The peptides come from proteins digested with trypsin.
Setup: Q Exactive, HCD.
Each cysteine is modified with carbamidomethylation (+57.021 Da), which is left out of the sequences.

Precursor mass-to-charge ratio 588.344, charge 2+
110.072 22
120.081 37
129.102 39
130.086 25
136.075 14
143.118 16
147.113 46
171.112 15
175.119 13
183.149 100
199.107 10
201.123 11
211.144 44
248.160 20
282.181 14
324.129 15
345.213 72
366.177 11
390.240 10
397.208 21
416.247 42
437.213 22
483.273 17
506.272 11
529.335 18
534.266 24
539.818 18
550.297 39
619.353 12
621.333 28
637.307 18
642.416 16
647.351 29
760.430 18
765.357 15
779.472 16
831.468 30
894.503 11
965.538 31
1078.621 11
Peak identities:
- 147.113: y1 +K
- 248.160: y2 +T
- 345.213: y3 +P
- 416.247: y4 +A
- 529.335: y5 +L
- 642.416: y6 +L
- 779.472: y7 +H
- 390.240: y7++
- 894.503: y8 +D
- 965.538: y9 +A
- 483.273: y9++
- 1078.621: y10 +L
- 539.818: y10++
- 211.144: b2 +PL
- 282.181: b3 +A
- 397.208: b4 +D
- 534.266: b5 +H
- 647.351: b6 +L
- 760.430: b7 +L
- 831.468: b8 +A
- 129.102: y1-H2O
- 130.086: y1-NH3
- 183.149: a2
- 506.272: a5
- 619.353: a6
- 171.112: internal PT-CO
- 199.107: internal PT
- 324.129: internal ADH
- 366.177: internal DHL
- 437.213: internal LADH
- 110.072: immonium H
Hits:
1. PLADHLLAPTK - 99%
Cleavages seen: 10 of 10
Precursor neutral mass: 1174.673 Da
Residues whose order the peaks leave open: none